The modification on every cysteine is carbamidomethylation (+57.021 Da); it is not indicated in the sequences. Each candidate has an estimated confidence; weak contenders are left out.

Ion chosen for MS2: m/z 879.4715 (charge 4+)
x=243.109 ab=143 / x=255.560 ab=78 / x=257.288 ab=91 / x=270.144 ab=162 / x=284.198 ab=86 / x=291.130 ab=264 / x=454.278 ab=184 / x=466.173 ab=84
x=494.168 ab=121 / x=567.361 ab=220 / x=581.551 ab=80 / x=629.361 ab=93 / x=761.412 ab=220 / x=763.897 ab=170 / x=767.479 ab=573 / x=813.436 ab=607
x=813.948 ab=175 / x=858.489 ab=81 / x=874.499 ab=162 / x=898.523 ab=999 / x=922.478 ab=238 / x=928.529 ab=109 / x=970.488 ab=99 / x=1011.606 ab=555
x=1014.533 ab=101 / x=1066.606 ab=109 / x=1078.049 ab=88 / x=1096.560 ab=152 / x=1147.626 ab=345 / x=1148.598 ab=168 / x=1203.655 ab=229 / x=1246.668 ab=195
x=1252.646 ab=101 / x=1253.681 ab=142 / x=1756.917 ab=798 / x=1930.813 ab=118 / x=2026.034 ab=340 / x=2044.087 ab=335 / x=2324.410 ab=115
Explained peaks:
- 454.278: y4
- 567.361: y5 +L
- 767.479: y7 +SI
- 898.523: y8 +M
- 1011.606: y9 +L
- 1253.681: y11 +NQ
- 1066.606: b11
- 1203.655: b12 +H
- 763.897: b15++ +PPE
- 813.436: b16++ +V
- 1756.917: b17 +M
- 922.478: b18++ +S
- 2044.087: b20 +LS
- 1252.646: b24++
- 1147.626: y21-H2O++
- 970.488: b19-NH3++
- 2026.034: b20-H2O
- 243.109: int. NQ
- 284.198: int. LVA
Assignment: GRVVNLVAAEGHPPEVMSLSFANQLMSILHVAK (90%)
Modified residues: none; Chemical formula: C156H256N44O44S2; Error: -0.6 ppm; Explained intensity: 70%; Bond coverage: 13 of 32; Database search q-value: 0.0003; Residues whose order the peaks leave open: G1-G11, P13-E15, L19-S20, F21-A22, N23-Q24, S27-I28, H30-K33

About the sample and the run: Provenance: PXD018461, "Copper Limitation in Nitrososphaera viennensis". Taxon: Nitrososphaera viennensis EN76. Enzyme used for proteolysis: trypsin. The peptides were measured on Q Exactive Plus. Note that fragments of known charge are reported as if singly charged.